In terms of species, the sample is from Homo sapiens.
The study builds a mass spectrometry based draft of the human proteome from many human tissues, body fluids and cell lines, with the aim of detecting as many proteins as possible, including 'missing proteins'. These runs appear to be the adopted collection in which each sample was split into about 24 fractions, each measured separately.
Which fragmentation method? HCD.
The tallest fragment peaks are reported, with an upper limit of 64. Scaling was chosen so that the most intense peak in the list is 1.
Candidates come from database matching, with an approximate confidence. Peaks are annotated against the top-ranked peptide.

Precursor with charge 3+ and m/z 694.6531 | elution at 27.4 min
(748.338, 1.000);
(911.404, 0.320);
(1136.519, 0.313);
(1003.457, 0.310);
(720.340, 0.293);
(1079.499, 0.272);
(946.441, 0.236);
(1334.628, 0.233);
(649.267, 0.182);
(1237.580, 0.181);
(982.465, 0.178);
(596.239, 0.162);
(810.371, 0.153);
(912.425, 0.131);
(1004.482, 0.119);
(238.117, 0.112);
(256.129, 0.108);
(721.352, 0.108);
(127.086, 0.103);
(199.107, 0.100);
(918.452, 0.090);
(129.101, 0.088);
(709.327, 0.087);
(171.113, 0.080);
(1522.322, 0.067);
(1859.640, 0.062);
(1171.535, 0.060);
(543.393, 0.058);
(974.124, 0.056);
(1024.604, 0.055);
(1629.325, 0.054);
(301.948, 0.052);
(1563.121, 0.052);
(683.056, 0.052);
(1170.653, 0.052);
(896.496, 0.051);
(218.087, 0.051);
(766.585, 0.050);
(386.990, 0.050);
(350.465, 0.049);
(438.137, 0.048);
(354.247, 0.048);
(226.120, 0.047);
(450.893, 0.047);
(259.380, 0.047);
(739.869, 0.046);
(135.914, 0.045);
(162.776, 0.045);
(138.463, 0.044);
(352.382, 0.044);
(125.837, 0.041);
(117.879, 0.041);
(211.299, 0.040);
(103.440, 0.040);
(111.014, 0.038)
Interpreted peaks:
- y1-H2O, 129.10
- internal PT-CO, 171.11
- internal PT, 199.11
- internal GPA, 226.12
- internal PTG-H2O, 238.12
- internal PTG, 256.13
- y5, 596.24
- b6, 649.27
- y6, 709.33
- a7, 720.34
- b7, 748.34
- y7, 810.37
- y8, 911.40
- b9, 946.44
- y9, 982.47
- b10, 1003.46
- y10, 1079.50
- y11, 1136.52
- b12, 1171.54
- y12, 1237.58
- y13, 1334.63
Candidate: ASRSC[Carbamidomethyl]SVPTGPATTIC[Carbamidomethyl]SSDK, 0.99
Mods: carbamidomethylation on C5 and carbamidomethylation on C16 | Formula: C82H140N26O33S2 | Matched intensity: 70% | Bonds covered: 10 of 19 | From protein: Keratin-associated protein 3-2 (KRTAP3-2, Q9BYR7) | Residues: 5-24 | Species: Homo sapiens | Measured neutral mass: 2080.937 Da